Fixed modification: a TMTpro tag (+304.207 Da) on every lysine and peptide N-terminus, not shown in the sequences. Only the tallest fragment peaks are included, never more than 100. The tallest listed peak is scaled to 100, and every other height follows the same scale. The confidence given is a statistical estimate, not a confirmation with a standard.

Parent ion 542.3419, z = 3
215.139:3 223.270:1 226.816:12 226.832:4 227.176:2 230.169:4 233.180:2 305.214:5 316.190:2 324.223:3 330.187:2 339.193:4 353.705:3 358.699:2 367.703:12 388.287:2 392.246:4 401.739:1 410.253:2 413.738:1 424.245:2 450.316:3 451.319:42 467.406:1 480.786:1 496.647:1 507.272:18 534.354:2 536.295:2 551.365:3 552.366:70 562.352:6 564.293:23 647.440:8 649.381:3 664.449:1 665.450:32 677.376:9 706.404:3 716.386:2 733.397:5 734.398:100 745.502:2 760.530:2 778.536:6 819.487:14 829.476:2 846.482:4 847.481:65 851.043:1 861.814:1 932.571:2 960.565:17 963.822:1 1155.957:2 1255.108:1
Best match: SN(+0.98)GIGLLLTK
Estimated probability: 99%
Modified residues: deamidation on N2; Molecular formula: C61[13C]14H131N13[15N]4O21; Calculated monoisotopic mass: 1624.0057 Da; Precursor error: -1.1 ppm; Backbone bonds with an ion: 9 of 9; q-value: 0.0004; Source protein: histidine kinase (Bd3450, Q6MHT8); Location: 251-260; Measured neutral mass: 1624.004 Da
Fragment annotation: {"y1+": 451.32, "y2+": 552.37, "y3+": 665.45, "y4+": 778.54, "b1+": 392.25, "b2+": 507.27, "b3+": 564.29, "b4+": 677.38, "b5+": 734.40, "b6+": 847.48, "b7+": 960.57, "y2-H2O+": 534.35, "y3-H2O+": 647.44, "y3-H2O++": 324.22, "y4-H2O+": 760.53, "y8-NH3++": 551.37, "b5-H2O+": 716.39, "b6-H2O+": 829.48, "a3+": 536.30, "a4+": 649.38, "a5+": 706.40, "a6+": 819.49, "a7+": 932.57, "LT internal": 215.14, "LL internal": 227.18, "cleaved tag": 305.21}

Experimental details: Proteolytic enzyme: trypsin. Instrument used: Orbitrap Fusion Lumos.